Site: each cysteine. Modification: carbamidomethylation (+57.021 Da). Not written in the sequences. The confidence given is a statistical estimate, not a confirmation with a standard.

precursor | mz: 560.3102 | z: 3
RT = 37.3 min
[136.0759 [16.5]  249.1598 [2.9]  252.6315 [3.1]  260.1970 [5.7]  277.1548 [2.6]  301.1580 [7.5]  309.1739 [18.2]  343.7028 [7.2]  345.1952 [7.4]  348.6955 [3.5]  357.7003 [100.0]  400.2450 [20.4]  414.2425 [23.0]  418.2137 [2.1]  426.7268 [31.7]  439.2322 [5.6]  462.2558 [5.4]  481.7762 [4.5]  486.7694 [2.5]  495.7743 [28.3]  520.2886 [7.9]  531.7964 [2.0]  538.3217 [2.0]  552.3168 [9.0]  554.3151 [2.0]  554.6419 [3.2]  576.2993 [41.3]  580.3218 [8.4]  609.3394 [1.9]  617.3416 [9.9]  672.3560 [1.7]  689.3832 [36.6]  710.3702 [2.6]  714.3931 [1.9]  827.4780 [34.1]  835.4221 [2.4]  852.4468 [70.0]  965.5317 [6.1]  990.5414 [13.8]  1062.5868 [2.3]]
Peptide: LPHTAPPIYLNSDLK
Conf.: 99%
PTMs: none
Theoretical neutral mass: 1677.9090 Da
Mass error: -0.1 ppm
Stretches of unproven order: L1-A5, S12-D13, L14-K15
Annotated peaks:
[136.0759 [16.5] [imm. Y]  249.1598 [2.9] [internal-IY-CO]  252.6315 [3.1] [none]  260.1970 [5.7] [y_2]  277.1548 [2.6] [internal-IY]  301.1580 [7.5] [none]  309.1739 [18.2] [b_6 2+]  343.7028 [7.2] [none]  345.1952 [7.4] [y_6 2+]  348.6955 [3.5] [b_7-H2O 2+]  357.7003 [100.0] [b_7 2+]  400.2450 [20.4] [none]  414.2425 [23.0] [b_8 2+]  418.2137 [2.1] [y_7-NH3 2+]  426.7268 [31.7] [y_7 2+]  439.2322 [5.6] [none]  462.2558 [5.4] [y_4]  481.7762 [4.5] [none]  486.7694 [2.5] [b_9-H2O 2+]  495.7743 [28.3] [b_9 2+]  520.2886 [7.9] [b_5]  531.7964 [2.0] [y_9 2+]  538.3217 [2.0] [none]  552.3168 [9.0] [b_10 2+]  554.3151 [2.0] [none]  554.6419 [3.2] [none]  576.2993 [41.3] [y_5]  580.3218 [8.4] [y_10 2+]  609.3394 [1.9] [b_11 2+]  617.3416 [9.9] [b_6]  672.3560 [1.7] [y_6-NH3]  689.3832 [36.6] [y_6]  710.3702 [2.6] [b_13 2+]  714.3931 [1.9] [b_7]  827.4780 [34.1] [b_8]  835.4221 [2.4] [y_7-NH3]  852.4468 [70.0] [y_7]  965.5317 [6.1] [y_8]  990.5414 [13.8] [b_9]  1062.5868 [2.3] [y_9]]

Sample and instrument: Conditions of this sample: run type: standard. Precursors were fragmented using HCD. The sample consists of synthetic peptides.